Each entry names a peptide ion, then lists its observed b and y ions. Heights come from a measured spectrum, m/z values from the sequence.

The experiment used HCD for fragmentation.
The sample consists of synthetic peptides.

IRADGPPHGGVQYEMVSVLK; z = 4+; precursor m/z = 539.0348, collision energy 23
147.113 6 y(1)
260.197 5 y(2)
273.186 1 y(5)²⁺
338.707 5 y(6)²⁺
359.265 1 y(3)
395.876 9 b(12)³⁺
403.228 1 y(7)²⁺
422.725 1 b(8)²⁺
446.297 20 y(4)
451.236 1 b(9)²⁺
456.257 3 b(4)
479.746 4 b(10)²⁺
484.760 3 y(8)²⁺
493.244 4 b(14)³⁺
513.278 1 b(5)
529.281 42 b(11)²⁺
545.366 27 y(5)
593.310 100 b(12)²⁺
674.841 50 b(13)²⁺
676.406 54 y(6)
739.363 36 b(14)²⁺
804.883 10 b(15)²⁺
805.449 17 y(7)
844.442 1 b(8)
968.512 8 y(8)

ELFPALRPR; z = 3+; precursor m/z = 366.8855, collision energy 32
175.119 4 y(1)
214.640 1 y(3)²⁺
243.134 1 b(2)
271.182 2 y(4)²⁺
272.172 4 y(2)
306.701 13 y(5)²⁺
355.227 100 y(6)²⁺
428.273 1 y(3)
428.761 29 y(7)²⁺
485.303 2 y(8)²⁺
541.357 3 y(4)
612.394 6 y(5)
709.447 4 y(6)

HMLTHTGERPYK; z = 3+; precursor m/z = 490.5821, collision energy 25
147.113 6 y(1)
269.107 32 b(2)
310.652 44 b(5)²⁺
361.176 34 b(6)²⁺
382.191 3 b(3)
389.687 3 b(7)²⁺
407.229 6 y(3)
425.725 44 y(7)²⁺
483.238 15 b(4)
494.254 18 y(8)²⁺
532.259 6 b(9)²⁺
544.778 19 y(9)²⁺
601.320 74 y(10)²⁺
620.297 18 b(5)
662.317 31 b(11)²⁺
666.840 100 y(11)²⁺
749.394 47 y(6)
850.442 58 y(7)

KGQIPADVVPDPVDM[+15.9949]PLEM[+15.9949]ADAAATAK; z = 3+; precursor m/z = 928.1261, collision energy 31
147.113 18 y(1)
218.150 10 y(2)
319.198 14 y(3)
390.235 7 y(4)
427.266 30 b(4)
532.309 15 y(6)
554.271 9 y(11)²⁺
602.798 56 y(12)²⁺
710.383 14 b(7)
718.373 16 y(8)
809.452 37 b(8)
831.889 23 y(16)²⁺
865.408 22 y(9)
908.520 100 b(9)
937.929 8 y(18)²⁺
994.451 18 y(10)
1107.535 15 y(11)
1120.600 50 b(11)
1204.588 46 y(12)
1316.721 15 b(13)
1431.748 11 b(14)
1466.650 8 y(14)

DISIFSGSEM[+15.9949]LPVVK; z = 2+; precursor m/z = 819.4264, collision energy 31
147.113 42 y(1)
229.118 66 b(2)
246.181 23 y(2)
316.150 86 b(3)
429.234 15 b(4)
442.302 91 y(4)
531.779 7 y(10)²⁺
605.313 12 y(11)²⁺
831.464 9 y(7)
918.496 14 y(8)
975.518 54 y(9)
1062.550 100 y(10)
1209.618 84 y(11)

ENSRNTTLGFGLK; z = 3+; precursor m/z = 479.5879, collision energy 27
147.113 9 y(1)
232.647 2 y(4)²⁺
244.093 2 b(2)
260.197 4 y(2)
261.158 1 y(5)²⁺
317.218 12 y(3)
317.700 8 y(6)²⁺
351.662 2 b(6)²⁺
368.224 1 y(7)²⁺
402.186 2 b(7)²⁺
458.728 1 b(8)²⁺
464.287 13 y(4)
487.226 1 b(4)
487.239 1 b(9)²⁺
521.308 100 y(5)
553.819 3 y(10)²⁺
589.283 2 b(11)²⁺
597.336 29 y(11)²⁺
601.269 2 b(5)
634.392 78 y(6)
654.357 14 y(12)²⁺
702.317 3 b(6)
735.440 20 y(7)
803.364 6 b(7)
836.488 1 y(8)
916.448 1 b(8)
950.531 1 y(9)
973.470 1 b(9)

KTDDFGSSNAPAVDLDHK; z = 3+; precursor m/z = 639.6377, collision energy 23
147.113 1 y(1)
230.150 1 b(2)
256.645 1 y(4)²⁺
284.172 7 y(2)
345.177 1 b(3)
363.693 2 y(6)²⁺
376.167 2 b(7)²⁺
399.199 2 y(3)
447.738 100 y(8)²⁺
460.204 5 b(4)
476.704 15 b(9)²⁺
483.256 11 y(9)²⁺
512.223 38 b(10)²⁺
540.278 2 y(10)²⁺
560.749 5 b(11)²⁺
583.794 2 y(11)²⁺
596.267 5 b(12)²⁺
607.272 3 b(5)
627.310 13 y(5)
645.802 2 b(13)²⁺
655.820 2 y(13)²⁺
664.294 2 b(6)
703.315 2 b(14)²⁺
726.378 12 y(6)
729.355 3 y(14)²⁺
751.326 7 b(7)
786.868 2 y(15)²⁺
797.415 13 y(7)
817.371 1 b(16)²⁺
838.358 7 b(8)
844.382 2 y(16)²⁺
885.900 2 b(17)²⁺
894.468 84 y(8)
894.905 11 y(17)²⁺
952.401 26 b(9)
965.505 4 y(9)
1023.438 43 b(10)
1191.528 2 b(12)

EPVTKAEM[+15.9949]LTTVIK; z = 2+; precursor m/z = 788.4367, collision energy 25
147.113 32 y(1)
227.103 26 b(2)
260.197 36 y(2)
427.219 14 b(4)
460.313 9 y(4)
555.314 10 b(5)
575.331 9 y(10)²⁺
625.855 23 y(11)²⁺
626.351 31 b(6)
723.915 100 y(13)²⁺
902.429 18 b(8)
950.523 19 y(8)
1021.560 53 y(9)
1149.655 22 y(10)
1250.702 20 y(11)
1316.677 12 b(12)
1349.771 9 y(12)
1429.761 10 b(13)

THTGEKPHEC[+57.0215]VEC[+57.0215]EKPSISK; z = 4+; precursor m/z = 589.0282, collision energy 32
147.113 17 y(1)
234.145 17 y(2)
239.114 65 b(2)
340.162 5 b(3)
531.314 41 y(5)
567.264 16 y(14)³⁺
638.791 8 b(11)²⁺
671.984 22 y(17)³⁺
703.312 11 b(12)²⁺
705.666 100 y(18)³⁺
783.327 9 b(13)²⁺
847.849 15 b(14)²⁺
850.393 22 y(14)²⁺

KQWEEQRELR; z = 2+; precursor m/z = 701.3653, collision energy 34
175.119 66 y(1)
257.161 7 b(2)
288.203 100 y(2)
351.206 10 y(5)²⁺
415.728 5 y(6)²⁺
417.246 10 y(3)
443.240 8 b(3)
557.767 4 b(8)²⁺
572.283 12 b(4)
573.289 28 y(8)²⁺
614.309 4 b(9)²⁺
637.318 27 y(9)²⁺
830.448 9 y(6)
959.490 5 y(7)
1114.528 37 b(8)
1145.570 11 y(8)
1227.612 16 b(9)

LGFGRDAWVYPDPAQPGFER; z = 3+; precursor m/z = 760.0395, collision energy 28
175.119 5 y(1)
303.156 8 y(5)²⁺
304.162 4 y(2)
359.188 3 b(7)²⁺
451.230 62 y(3)
452.227 16 b(8)²⁺
501.761 18 b(9)²⁺
508.251 3 y(4)
508.743 7 y(9)²⁺
557.270 68 y(10)²⁺
583.293 10 b(10)²⁺
605.304 72 y(5)
638.801 34 y(11)²⁺
646.331 3 b(6)
689.333 2 b(12)²⁺
717.368 7 b(7)
733.363 19 y(6)
773.378 3 b(14)²⁺
804.400 10 y(7)
901.453 100 y(8)
903.447 44 b(8)
1002.516 94 b(9)
1016.480 17 y(9)
1052.500 5 b(19)²⁺
1113.532 86 y(10)
1165.579 71 b(10)
1276.596 12 y(11)
1377.659 13 b(12)

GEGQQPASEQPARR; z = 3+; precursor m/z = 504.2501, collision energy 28
187.071 18 b(2)
372.151 5 b(4)
500.210 5 b(5)
506.270 100 y(9)²⁺
570.299 39 y(10)²⁺
634.329 5 y(11)²⁺
662.839 70 y(12)²⁺

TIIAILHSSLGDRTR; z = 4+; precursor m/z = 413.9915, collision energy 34
175.119 42 y(1)
215.139 25 b(2)
216.638 14 y(3)²⁺
276.167 8 y(2)
343.513 48 y(9)³⁺
381.207 19 y(10)³⁺
402.720 7 y(7)²⁺
418.902 6 y(11)³⁺
432.268 17 y(3)
442.581 18 y(12)³⁺
446.236 66 y(8)²⁺
514.765 97 y(9)²⁺
571.307 100 y(10)²⁺
627.849 45 y(11)²⁺
663.368 72 y(12)²⁺
891.464 8 y(8)